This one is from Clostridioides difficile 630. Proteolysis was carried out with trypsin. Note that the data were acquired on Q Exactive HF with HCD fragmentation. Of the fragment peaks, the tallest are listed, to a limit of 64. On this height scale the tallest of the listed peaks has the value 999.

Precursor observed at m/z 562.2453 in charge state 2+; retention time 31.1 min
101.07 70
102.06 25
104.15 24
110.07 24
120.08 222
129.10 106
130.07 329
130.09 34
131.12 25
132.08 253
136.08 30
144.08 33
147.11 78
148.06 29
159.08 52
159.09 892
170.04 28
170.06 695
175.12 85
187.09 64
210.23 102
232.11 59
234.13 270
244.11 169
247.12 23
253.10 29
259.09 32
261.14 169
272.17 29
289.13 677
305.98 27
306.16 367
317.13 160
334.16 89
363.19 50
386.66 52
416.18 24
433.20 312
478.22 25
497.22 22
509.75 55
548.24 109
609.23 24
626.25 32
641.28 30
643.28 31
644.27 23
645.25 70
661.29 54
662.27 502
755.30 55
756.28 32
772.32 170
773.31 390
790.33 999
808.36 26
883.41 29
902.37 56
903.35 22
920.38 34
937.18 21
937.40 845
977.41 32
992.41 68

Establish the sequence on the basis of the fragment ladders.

From precursor m/z 562.2453 and charge 2+, the neutral mass comes to 1122.476 Da.

y ions: C-terminus first, starting mass water plus a proton (19.018):
y1 148.06: +129.04 = E
y3 433.20: +285.14 = a gap, perhaps E + R, or V + W
y4 548.24: +115.04 = D
y5 662.27: +114.03 = N
y6 790.33: +128.06 = Q
y7 937.40: +147.07 = F
From the last y ion to the whole peptide (MH+): 186.08 = W

Putting the steps together: WFQND{285.14}E. This is not a full sequence.

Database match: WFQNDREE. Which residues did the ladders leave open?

285.14: RE, 285.144 by calculation
Calculated mass 1122.473 Da; observed 1122.476 Da.

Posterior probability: 99%
Fragment annotation: 790.33 -> y6 | 159.09 -> imm(W) | 937.40 -> y7 | 662.27 -> y5 | 773.31 -> y6-NH3 | 306.16 -> a2 | 433.20 -> y3 | 120.08 -> imm(F) | 772.32 -> y6-H2O | 548.24 -> y4 | 334.16 -> b2 | 101.07 -> imm(Q) | 645.25 -> y5-NH3 | 386.66 -> y6-H2O^2+ | 920.38 -> y7-NH3 | 259.09 -> y2-H2O | 148.06 -> y1 | 102.06 -> imm(E) | 416.18 -> y3-NH3 | 644.27 -> y5-H2O